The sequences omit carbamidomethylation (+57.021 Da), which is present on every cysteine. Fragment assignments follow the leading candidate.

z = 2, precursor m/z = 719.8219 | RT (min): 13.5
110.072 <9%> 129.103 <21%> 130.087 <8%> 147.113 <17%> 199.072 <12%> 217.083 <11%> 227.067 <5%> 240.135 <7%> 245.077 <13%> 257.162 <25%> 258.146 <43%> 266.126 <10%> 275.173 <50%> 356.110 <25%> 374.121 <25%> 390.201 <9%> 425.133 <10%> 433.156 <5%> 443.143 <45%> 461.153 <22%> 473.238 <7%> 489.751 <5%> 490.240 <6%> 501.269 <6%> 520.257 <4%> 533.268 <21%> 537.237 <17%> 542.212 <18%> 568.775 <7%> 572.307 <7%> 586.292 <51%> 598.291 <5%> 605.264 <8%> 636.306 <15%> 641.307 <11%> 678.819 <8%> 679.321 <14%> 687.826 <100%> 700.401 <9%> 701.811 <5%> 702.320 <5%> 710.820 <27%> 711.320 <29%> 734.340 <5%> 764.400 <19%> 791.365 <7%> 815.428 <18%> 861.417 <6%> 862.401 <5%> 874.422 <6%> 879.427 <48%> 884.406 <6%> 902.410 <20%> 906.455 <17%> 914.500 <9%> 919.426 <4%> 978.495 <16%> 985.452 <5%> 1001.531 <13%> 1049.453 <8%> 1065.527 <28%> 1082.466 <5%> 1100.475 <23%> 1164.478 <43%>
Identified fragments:
| m/z | ion |
|---|---|
| 687.826 | precursor-CH4SO^2 |
| 275.173 | y2 |
| 879.427 | y7 |
| 443.143 | b4-H2O |
| 1164.478 | b10 |
| 258.146 | y2-NH3 |
| 711.320 | precursor-H2O^2+i |
| 1065.527 | y9 |
| 710.820 | precursor-H2O^2 |
| 257.162 | y2-H2O |
| 374.121 | b3 |
| 356.110 | b3-H2O |
| 1100.475 | b10-CH4SO |
| 461.153 | b4 |
| 129.103 | y1-H2O |
| 533.268 | y9^2 |
| 902.410 | b8 |
| 764.400 | y6 |
| 815.428 | y7-CH4SO |
| 542.212 | b5-H2O |
| 147.113 | y1 |
| 537.237 | y4 |
| 978.495 | y8 |
| 636.306 | y5 |
| 245.077 | b2 |
| 1001.531 | y9-CH4SO |
| 217.083 | a2 |
| 641.307 | y11^2 |
| 390.201 | y3 |
| 914.500 | y8-CH4SO |
| 700.401 | y6-CH4SO |
| 1049.453 | b9 |
| 130.087 | y1-NH3 |
| 473.238 | y4-CH4SO |
| 572.307 | y5-CH4SO |
| 874.422 | a8 |
| 861.417 | y7-H2O |
| 501.269 | y9-CH4SO^2 |
| 884.406 | b8-H2O |
| 489.751 | y8^2 |
| 227.067 | b2-H2O |
| 862.401 | y7-NH3 |
| 985.452 | b9-CH4SO |
| 433.156 | a4 |
Peptide call: [+27.9949]-ESESVDKVM[+15.9949]DQK (confidence 90%)
Mods: formylation on the N-terminus and oxidation on M9; Chemical formula: C57H95N15O26S; Calculated mass: 1437.6293 Da; Explained intensity: 81%; Bond coverage: 11 of 11; Source protein: Heterogeneous nuclear ribonucleoprotein D0 (HNRNPD, Q14103); Protein positions: 147-158; Taxon: Homo sapiens; Order not fixed by the main ion series: none

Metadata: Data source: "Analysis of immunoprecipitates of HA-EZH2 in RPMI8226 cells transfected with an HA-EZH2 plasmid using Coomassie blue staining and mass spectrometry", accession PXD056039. The sample comes from Homo sapiens. Conditions of this sample: strain: RPMI8226; material: myeloma cell line immunoprecipitate; genotype: transfected with HA-EZH2 plasmid; treatment: anti-HA immunoprecipitation (bait HA-EZH2); extract: anti-HA immunoprecipitate, SDS-PAGE gel band, trypsin digest. The digestion used trypsin. Instrument: LTQ Orbitrap, HCD.